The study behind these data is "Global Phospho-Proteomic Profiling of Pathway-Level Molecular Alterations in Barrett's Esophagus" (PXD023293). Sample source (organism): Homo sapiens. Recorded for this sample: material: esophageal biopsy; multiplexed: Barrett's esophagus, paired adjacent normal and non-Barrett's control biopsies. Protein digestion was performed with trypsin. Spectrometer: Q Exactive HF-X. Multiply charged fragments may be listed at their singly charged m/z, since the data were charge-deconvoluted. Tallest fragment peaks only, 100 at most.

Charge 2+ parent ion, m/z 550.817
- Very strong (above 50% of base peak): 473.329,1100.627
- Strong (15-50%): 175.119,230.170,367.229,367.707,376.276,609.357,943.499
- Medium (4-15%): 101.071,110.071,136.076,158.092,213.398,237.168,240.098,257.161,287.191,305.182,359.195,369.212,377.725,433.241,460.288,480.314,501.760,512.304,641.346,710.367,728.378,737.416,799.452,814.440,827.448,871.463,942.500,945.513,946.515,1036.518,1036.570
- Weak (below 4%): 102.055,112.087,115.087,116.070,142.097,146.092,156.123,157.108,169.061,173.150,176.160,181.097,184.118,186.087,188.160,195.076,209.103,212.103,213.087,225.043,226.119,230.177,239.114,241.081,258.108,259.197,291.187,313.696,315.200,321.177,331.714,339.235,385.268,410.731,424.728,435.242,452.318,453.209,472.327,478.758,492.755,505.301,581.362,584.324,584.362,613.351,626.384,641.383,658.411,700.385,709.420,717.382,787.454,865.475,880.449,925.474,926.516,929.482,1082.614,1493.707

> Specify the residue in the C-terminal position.
The residue is arginine (R).

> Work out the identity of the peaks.
175.119: y1 +R
460.288: y4 +SVV
359.195: y6(2+) +QE
814.440: y7 +P
287.191: b1 +(+229.16)-G
512.304: b3 +PQ
641.346: b4 +E
728.378: b5 +S
827.448: b6 +V
926.516: b7 +V
157.108: y1-H2O
158.092: y1-NH3
257.161: y2-NH3
710.367: b5-H2O
259.197: a1
613.351: a4
700.385: a5
799.452: a6
1100.627: precursor
101.071: Q immonium
102.055: E immonium
112.087: R-NH3 immonium
230.170: intact tag

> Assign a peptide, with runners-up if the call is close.
(+229.16)-GPQESVVR
Conf.: firm
Other contenders: nothing close

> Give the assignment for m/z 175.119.
Peak at m/z 175.119, assigned y1: the last residue (R), charge 1+.

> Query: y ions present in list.
y1, y4, y6 and y7.

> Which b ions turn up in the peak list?
b1, b3, b4, b5, b6 and b7.

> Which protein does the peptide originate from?
Periplakin (PPL, O60437), residues 927 to 934.